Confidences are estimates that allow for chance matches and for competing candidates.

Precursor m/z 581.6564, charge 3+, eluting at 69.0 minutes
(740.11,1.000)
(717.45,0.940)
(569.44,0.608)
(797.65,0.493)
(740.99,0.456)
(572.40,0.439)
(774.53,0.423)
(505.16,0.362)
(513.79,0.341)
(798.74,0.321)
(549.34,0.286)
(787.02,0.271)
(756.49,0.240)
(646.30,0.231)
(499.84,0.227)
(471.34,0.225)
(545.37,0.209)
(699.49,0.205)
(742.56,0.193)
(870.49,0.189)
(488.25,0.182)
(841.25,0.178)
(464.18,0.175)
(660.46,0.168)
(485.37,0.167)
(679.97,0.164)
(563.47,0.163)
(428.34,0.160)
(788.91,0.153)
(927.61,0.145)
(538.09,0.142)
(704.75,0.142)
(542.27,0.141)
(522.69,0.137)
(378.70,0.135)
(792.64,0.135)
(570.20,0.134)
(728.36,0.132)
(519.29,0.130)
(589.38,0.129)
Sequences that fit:
1. (cam)-LKEQLEEVGATVEIK [60%]
Fragment ions:
(740.11,1.000) = unassigned
(717.45,0.940) = y7
(569.44,0.608) = unassigned
(797.65,0.493) = unassigned
(740.99,0.456) = unassigned
(572.40,0.439) = unassigned
(774.53,0.423) = unassigned
(505.16,0.362) = unassigned
(513.79,0.341) = b8²⁺
(798.74,0.321) = unassigned
(549.34,0.286) = unassigned
(787.02,0.271) = y14²⁺
(756.49,0.240) = unassigned
(646.30,0.231) = unassigned
(499.84,0.227) = unassigned
(471.34,0.225) = y4-NH3
(545.37,0.209) = unassigned
(699.49,0.205) = unassigned
(742.56,0.193) = b13²⁺
(870.49,0.189) = unassigned
(488.25,0.182) = y4
(841.25,0.178) = unassigned
(464.18,0.175) = unassigned
(660.46,0.168) = y6
(485.37,0.167) = unassigned
(679.97,0.164) = unassigned
(563.47,0.163) = unassigned
(428.34,0.160) = b3
(788.91,0.153) = unassigned
(927.61,0.145) = b7
(538.09,0.142) = y10²⁺
(704.75,0.142) = unassigned
(542.27,0.141) = b9²⁺
(522.69,0.137) = unassigned
(378.70,0.135) = unassigned
(792.64,0.135) = unassigned
(570.20,0.134) = unassigned
(728.36,0.132) = unassigned
(519.29,0.130) = unassigned
(589.38,0.129) = y5

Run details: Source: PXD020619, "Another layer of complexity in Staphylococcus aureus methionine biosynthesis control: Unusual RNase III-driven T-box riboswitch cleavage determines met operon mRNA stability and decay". The specimen is from Staphylococcus aureus subsp. aureus str. Newman. Proteins were digested with trypsin. Fragmentation | CID. The fragment scans are low resolution (about ±0.5 m/z).